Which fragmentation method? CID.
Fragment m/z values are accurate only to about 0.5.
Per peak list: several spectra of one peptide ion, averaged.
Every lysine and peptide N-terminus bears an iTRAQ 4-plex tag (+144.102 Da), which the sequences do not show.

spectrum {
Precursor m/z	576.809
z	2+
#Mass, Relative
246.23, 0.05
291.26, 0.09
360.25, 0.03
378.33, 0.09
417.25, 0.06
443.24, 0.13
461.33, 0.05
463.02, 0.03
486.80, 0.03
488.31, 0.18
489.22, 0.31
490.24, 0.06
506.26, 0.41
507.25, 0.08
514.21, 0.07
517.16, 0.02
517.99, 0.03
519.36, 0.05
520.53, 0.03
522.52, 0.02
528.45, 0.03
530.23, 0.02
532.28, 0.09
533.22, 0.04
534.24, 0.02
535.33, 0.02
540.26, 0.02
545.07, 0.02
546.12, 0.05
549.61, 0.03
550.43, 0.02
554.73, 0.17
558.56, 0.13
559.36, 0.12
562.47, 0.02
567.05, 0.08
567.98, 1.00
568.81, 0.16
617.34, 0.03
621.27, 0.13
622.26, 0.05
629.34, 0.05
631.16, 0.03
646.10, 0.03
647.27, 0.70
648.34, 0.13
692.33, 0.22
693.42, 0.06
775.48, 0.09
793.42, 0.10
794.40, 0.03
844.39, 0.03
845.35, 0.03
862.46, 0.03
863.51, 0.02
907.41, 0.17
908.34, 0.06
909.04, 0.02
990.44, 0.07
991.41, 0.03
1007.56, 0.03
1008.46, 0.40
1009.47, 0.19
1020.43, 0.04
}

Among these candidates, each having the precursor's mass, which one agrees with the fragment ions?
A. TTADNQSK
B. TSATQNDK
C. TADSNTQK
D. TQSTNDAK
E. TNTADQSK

Candidate E: TNTADQSK.

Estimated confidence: secure
Interpreted peaks: 567.98 = p-H2O²⁺, 647.27 = b5, 506.26 = y3, 489.22 = y3-NH3, 692.33 = y5, 488.31 = y3-H2O, 907.41 = y7, 621.27 = y4, 443.24 = b3-H2O, 648.34 = b5 13C, 793.42 = y6, 378.33 = y2, 291.26 = y1, 532.28 = b4, 775.48 = b6 or y6-H2O, 507.25 = y3 13C, 514.21 = b4-H2O, 490.24 = y3-NH3 13C, 693.42 = y5 13C, 908.34 = y7 13C, 461.33 = b3, 246.23 = b1, 622.26 = y4 13C, 629.34 = b5-H2O, 533.22 = b4 13C, 794.40 = y6 13C, 844.39 = b7-H2O, 862.46 = b7